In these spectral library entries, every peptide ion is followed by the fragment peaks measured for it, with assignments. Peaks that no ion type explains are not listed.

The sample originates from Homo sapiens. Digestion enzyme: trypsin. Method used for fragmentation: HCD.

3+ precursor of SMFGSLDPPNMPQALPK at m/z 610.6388
120.081 37 immonium F
129.103 16 y1-H2O
147.114 13 y1
191.086 57 a2
212.103 12 int PN
219.081 36 b2
226.119 11 int PQ
226.156 13 y2-H2O
244.167 67 y2
292.130 12 int FGS
297.157 23 int PQA
309.156 36 int PPN
327.204 19 y6^2
410.242 32 int PQAL
440.199 15 int PPNM
498.274 13 y9^2
538.284 11 y10-NH3^2
546.799 100 y10^2
653.400 91 y6
738.317 17 b7
784.448 11 y7
898.482 21 y8
995.540 25 y9
1092.593 29 y10
Certainty: 99%

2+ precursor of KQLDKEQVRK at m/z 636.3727
101.071 6 immonium Q
101.108 7 a1
129.102 60 y1-H2O
239.150 19 b2-H2O
240.133 21 b2-NH3
257.161 12 b2
303.214 6 y2
352.235 7 b3-H2O
353.220 4 b3-NH3
370.244 10 b3
468.248 5 b4-NH3
485.270 20 b4
530.342 14 y4
554.808 8 b9-NH3^2
563.322 31 b9^2
563.816 46 y9-NH3^2
572.327 100 y9^2
613.370 5 b5
627.373 19 precursor-H2O^2
627.864 39 precursor-NH3^2
659.383 33 y5
787.477 51 y6
885.481 5 y7-NH3
902.503 41 y7
998.556 6 y8-NH3
1015.587 80 y8
1125.632 4 b9
1126.619 6 y9-NH3
1143.646 25 y9
Certainty: 99%

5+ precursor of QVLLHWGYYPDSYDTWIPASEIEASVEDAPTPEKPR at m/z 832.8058
136.076 15 immonium Y
159.092 51 immonium W
169.097 6 int PA
213.087 5 int PD
217.082 5 int DT
272.172 8 y2
300.119 6 int PDS
385.173 12 int PASE
400.267 7 y3
498.257 7 int PASEI
578.210 15 int PDSYD
626.362 14 y5
675.005 19 y19^3
679.256 6 int PDSYDT
819.921 5 y15^2
824.462 24 y7
895.499 20 y8
910.918 8 b15-H2O^2
919.924 8 b15^2
927.958 10 y17^2
963.477 5 y18^2
980.503 9 b8-NH3
997.528 7 b8
1010.530 8 y9
1012.004 100 y19^2
1068.548 7 y20^2
1139.570 11 y10
1143.566 13 b9-NH3
1160.590 16 b9
1325.672 9 y12
1396.704 6 y13
1525.752 5 y14
Certainty: 99%